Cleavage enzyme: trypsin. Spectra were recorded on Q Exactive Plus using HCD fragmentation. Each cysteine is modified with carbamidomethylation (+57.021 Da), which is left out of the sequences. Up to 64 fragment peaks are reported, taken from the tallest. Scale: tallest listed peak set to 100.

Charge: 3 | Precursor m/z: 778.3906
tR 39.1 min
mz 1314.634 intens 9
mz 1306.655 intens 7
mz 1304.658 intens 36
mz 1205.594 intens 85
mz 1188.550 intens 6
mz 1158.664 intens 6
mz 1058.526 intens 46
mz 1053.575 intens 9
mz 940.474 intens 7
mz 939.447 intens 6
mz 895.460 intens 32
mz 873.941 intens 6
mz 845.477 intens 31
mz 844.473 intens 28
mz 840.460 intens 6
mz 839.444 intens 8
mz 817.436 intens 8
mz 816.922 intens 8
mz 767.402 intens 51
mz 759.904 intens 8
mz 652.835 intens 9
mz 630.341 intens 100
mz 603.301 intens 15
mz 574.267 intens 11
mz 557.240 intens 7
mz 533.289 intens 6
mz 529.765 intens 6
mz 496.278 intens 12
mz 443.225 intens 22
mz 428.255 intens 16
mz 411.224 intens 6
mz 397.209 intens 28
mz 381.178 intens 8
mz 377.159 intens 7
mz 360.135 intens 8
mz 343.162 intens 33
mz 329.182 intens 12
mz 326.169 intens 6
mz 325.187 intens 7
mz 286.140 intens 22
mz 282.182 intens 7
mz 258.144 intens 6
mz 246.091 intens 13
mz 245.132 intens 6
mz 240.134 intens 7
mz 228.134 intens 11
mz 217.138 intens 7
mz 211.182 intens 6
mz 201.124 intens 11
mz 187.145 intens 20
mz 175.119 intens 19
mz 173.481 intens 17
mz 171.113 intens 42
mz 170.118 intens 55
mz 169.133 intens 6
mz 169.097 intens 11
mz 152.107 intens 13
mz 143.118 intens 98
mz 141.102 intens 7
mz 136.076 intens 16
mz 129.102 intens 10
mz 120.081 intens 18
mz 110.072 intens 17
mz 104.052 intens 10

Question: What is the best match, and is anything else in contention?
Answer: GLGDIMNNK[+86.0368]VFYQHPNLMR
ID confidence: fairly confident, 90%
Could also be: nothing close

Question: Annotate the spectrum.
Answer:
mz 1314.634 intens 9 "?"
mz 1306.655 intens 7 "?"
mz 1304.658 intens 36 "y10"
mz 1205.594 intens 85 "y9"
mz 1188.550 intens 6 "y9-NH3"
mz 1158.664 intens 6 "?"
mz 1058.526 intens 46 "y8"
mz 1053.575 intens 9 "?"
mz 940.474 intens 7 "?"
mz 939.447 intens 6 "?"
mz 895.460 intens 32 "y7"
mz 873.941 intens 6 "y13 2+"
mz 845.477 intens 31 "?"
mz 844.473 intens 28 "?"
mz 840.460 intens 6 "?"
mz 839.444 intens 8 "?"
mz 817.436 intens 8 "?"
mz 816.922 intens 8 "y12 2+"
mz 767.402 intens 51 "y6"
mz 759.904 intens 8 "y11 2+"
mz 652.835 intens 9 "y10 2+"
mz 630.341 intens 100 "y5"
mz 603.301 intens 15 "y9 2+"
mz 574.267 intens 11 "internal MNNK[+86.0368]"
mz 557.240 intens 7 "?"
mz 533.289 intens 6 "y4"
mz 529.765 intens 6 "y8 2+"
mz 496.278 intens 12 "?"
mz 443.225 intens 22 "internal NNK[+86.0368]"
mz 428.255 intens 16 "internal NK[+86.0368]V"
mz 411.224 intens 6 "?"
mz 397.209 intens 28 "?"
mz 381.178 intens 8 "?"
mz 377.159 intens 7 "?"
mz 360.135 intens 8 "internal MNN"
mz 343.162 intens 33 "b4"
mz 329.182 intens 12 "internal NK[+86.0368]"
mz 326.169 intens 6 "?"
mz 325.187 intens 7 "internal PNL"
mz 286.140 intens 22 "internal LGD"
mz 282.182 intens 7 "?"
mz 258.144 intens 6 "?"
mz 246.091 intens 13 "internal MN"
mz 245.132 intens 6 "internal IM"
mz 240.134 intens 7 "?"
mz 228.134 intens 11 "b3"
mz 217.138 intens 7 "internal IM-CO"
mz 211.182 intens 6 "?"
mz 201.124 intens 11 "?"
mz 187.145 intens 20 "?"
mz 175.119 intens 19 "y1"
mz 173.481 intens 17 "?"
mz 171.113 intens 42 "b2"
mz 170.118 intens 55 "?"
mz 169.133 intens 6 "?"
mz 169.097 intens 11 "?"
mz 152.107 intens 13 "?"
mz 143.118 intens 98 "a2"
mz 141.102 intens 7 "?"
mz 136.076 intens 16 "imm Y"
mz 129.102 intens 10 "?"
mz 120.081 intens 18 "imm F"
mz 110.072 intens 17 "imm H"
mz 104.052 intens 10 "imm M"